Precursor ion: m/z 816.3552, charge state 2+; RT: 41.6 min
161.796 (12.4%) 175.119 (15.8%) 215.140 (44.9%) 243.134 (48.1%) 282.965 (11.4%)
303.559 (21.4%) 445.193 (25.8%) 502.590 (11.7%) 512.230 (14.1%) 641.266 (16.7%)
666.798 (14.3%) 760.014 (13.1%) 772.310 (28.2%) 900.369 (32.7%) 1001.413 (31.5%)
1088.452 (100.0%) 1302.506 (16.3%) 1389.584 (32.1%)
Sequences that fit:
1. LESDVSTQMEYC[Propionamide]R (99%)
Formula: C66H106N18O26S2
Calculated monoisotopic mass: 1630.6967 Da
Mass error: -0.5 ppm
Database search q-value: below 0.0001
Protein: Fibrinogen beta chain (FGB, P02676)
Precursor neutral mass: 1630.696 Da
Order not fixed by the main ion series: L1-E2, S3-D4, Y11-C12
Ion assignments: 175.119 -> y1+, 215.140 -> a2+, 243.134 -> b2+, 445.193 -> b4+, 512.230 -> y3+, 641.266 -> y4+, 772.310 -> y5+, 900.369 -> y6+, 1001.413 -> y7+, 1088.452 -> y8+, 1389.584 -> y11+

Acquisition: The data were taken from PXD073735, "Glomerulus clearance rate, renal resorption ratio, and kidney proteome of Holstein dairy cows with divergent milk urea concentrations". Sample species: Bos taurus. The sample: strain: German Holstein; material: kidney cortex and medulla; medium: total mixed ration, 15% crude protein. The protein sample was treated with trypsin for digestion. Measurements were performed with Q Exactive HF as the instrument.